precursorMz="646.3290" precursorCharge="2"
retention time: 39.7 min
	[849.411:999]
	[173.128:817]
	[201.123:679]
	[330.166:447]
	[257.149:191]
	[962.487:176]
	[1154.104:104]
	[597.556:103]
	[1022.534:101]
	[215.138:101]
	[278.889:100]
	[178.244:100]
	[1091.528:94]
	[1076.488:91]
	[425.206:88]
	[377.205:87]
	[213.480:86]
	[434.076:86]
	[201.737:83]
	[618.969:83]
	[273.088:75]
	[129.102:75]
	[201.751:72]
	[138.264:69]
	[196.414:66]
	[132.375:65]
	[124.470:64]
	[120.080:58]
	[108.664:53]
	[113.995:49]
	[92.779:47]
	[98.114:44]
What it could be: {"SLELPNFNTEK": "very likely"}
Mods: none
Monoisotopic mass: 1290.6456 Da
Mass error: -1.7 ppm
Cleavages seen: 4 of 10
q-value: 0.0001
Precursor neutral mass: 1290.643 Da
Matched peaks:
- immonium F, 120.080
- y1-H2O, 129.102
- a2, 173.128
- b2, 201.123
- b3, 330.166
- y3, 377.205
- y7 2+, 425.206
- y7, 849.411
- y8, 962.487
- y9, 1091.528

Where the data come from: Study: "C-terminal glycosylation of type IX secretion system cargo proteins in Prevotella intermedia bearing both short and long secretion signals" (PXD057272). Organism(s): Prevotella intermedia ATCC 25611 = DSM 20706. Recorded for this sample: strain: ATCC 25611; medium: brain-heart infusion and tryptic soy broth with hemin, vitamin K and cysteine; time: 24 h growth. Digestion was done with trypsin. Note that the instrument was Orbitrap Fusion Lumos.